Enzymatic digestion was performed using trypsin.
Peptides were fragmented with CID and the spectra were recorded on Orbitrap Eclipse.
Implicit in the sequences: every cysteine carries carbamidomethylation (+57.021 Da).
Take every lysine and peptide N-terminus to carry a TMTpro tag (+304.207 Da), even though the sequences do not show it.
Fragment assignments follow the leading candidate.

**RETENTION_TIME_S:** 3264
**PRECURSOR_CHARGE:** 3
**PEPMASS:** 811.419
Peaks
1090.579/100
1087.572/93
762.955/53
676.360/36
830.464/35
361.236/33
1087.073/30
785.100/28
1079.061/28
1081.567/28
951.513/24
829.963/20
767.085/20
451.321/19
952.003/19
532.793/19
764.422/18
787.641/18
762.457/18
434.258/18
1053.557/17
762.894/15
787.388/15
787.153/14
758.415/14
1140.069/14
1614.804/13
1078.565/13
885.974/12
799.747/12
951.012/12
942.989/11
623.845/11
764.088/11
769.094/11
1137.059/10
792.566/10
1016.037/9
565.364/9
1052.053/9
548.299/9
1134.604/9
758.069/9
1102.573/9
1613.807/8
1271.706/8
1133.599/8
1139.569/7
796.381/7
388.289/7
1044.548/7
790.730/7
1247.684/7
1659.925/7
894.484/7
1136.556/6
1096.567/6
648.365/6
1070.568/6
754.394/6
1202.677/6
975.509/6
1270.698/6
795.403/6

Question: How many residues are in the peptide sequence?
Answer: The peptide has 15 residues.

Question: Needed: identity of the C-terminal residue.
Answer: Lysine, written K.

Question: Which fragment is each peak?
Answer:
m/z 361.236: y3^2+
m/z 434.258: b1
m/z 451.321: y1
m/z 532.793: y6^2+
m/z 548.299: b2
m/z 565.364: y2
m/z 623.845: y8-98^2+
m/z 648.365: a3
m/z 676.360: b3
m/z 829.963: y12-98^2+
m/z 830.464: y12-98^2+ 13C
m/z 942.989: y13^2+
m/z 951.012: y14-98^2+
m/z 951.513: y14-98^2+ 13C
m/z 975.509: b6
m/z 1133.599: y7-98
m/z 1134.604: y7-98 13C
m/z 1270.698: b9-98
m/z 1271.706: b9-98 13C
m/z 1613.807: b12-98
m/z 1614.804: b12-98 13C

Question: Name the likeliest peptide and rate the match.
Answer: ENQPTTLLS[+79.9663]NNDRNK
Conf.: 95%
Could also be: none in contention

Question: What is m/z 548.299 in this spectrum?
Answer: m/z 548.299 is identified as b2, representing the first 2 residues (EN), charge 1+.

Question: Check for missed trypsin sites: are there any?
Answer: 1 altogether: after R13.

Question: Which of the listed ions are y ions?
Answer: y1, y2, y3, y6 and y13.

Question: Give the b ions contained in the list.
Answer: b1, b2, b3 and b6.